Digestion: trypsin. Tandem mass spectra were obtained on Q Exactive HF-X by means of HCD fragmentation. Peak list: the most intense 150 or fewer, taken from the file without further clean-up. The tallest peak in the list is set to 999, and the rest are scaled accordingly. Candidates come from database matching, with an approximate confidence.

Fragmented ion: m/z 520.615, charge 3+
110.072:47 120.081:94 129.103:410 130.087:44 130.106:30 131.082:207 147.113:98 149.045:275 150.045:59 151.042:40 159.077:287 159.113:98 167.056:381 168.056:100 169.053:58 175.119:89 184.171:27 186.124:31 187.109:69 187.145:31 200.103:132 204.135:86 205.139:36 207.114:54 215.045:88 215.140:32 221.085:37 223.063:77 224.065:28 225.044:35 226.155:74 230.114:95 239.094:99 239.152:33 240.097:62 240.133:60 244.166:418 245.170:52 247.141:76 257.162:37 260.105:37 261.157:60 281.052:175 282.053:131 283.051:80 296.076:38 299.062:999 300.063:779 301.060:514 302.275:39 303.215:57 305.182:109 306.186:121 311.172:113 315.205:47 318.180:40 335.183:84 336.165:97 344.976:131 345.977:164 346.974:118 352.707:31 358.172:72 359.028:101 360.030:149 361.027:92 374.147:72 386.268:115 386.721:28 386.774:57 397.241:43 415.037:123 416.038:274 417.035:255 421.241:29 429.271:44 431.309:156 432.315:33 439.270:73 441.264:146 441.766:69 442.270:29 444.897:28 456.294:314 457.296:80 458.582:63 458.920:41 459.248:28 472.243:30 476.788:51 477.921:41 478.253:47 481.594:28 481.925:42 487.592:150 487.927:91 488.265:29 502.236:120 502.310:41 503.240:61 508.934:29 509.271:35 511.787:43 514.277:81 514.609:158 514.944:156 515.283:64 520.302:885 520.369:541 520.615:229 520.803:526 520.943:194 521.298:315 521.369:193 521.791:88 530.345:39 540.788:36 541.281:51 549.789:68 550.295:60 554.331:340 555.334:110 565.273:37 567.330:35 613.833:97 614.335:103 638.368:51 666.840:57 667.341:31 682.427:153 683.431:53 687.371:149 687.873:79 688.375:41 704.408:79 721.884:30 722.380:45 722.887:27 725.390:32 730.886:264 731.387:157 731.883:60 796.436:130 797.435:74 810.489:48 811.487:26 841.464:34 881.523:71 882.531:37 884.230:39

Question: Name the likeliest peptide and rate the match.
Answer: VSFKQEHSADKRK 0.99

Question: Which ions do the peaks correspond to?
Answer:
m/z 147.113: y1 +K
m/z 303.215: y2 +R
m/z 431.309: y3 +K
m/z 704.408: y6 +SAD
m/z 352.707: y6^2
m/z 841.464: y7 +H
m/z 421.241: y7^2
m/z 549.789: y9^2 +QE
m/z 613.833: y10^2 +K
m/z 687.371: y11^2 +F
m/z 458.582: y11^3
m/z 730.886: y12^2 +S
m/z 487.592: y12^3
m/z 187.109: b2 +VS
m/z 472.243: b8^2
m/z 565.273: b10^2 +AD
m/z 129.103: y1-18
m/z 130.087: y1-17
m/z 540.788: y9-18^2
m/z 541.281: y9-17^2
m/z 721.884: y12-18^2
m/z 722.380: y12-17^2
m/z 159.113: a2
m/z 306.186: a3
m/z 514.609: precursor-18^3
m/z 520.615: precursor^3
m/z 110.072: imm H
m/z 120.081: imm F
m/z 130.106: y1-18 iso1
m/z 432.315: y3 iso1
m/z 458.920: y11^3 iso1
m/z 487.927: y12^3 iso1
m/z 488.265: y12^3 iso2
m/z 514.944: precursor-18^3 iso1
m/z 515.283: precursor-18^3 iso2
m/z 550.295: y9^2 iso1
m/z 614.335: y10^2 iso1
m/z 687.873: y11^2 iso1
m/z 688.375: y11^2 iso2
m/z 722.887: y12-17^2 iso1
m/z 731.387: y12^2 iso1
m/z 731.883: y12^2 iso2
Likely also present: SAAQKPAAAPK, 2+, precursor 520.30. Ions: b2 159.077, b3 230.114, y2 244.166, y3 315.205, b4 358.172, y6 554.331, y7 682.427, b9 796.436, y8 810.489, y9 881.523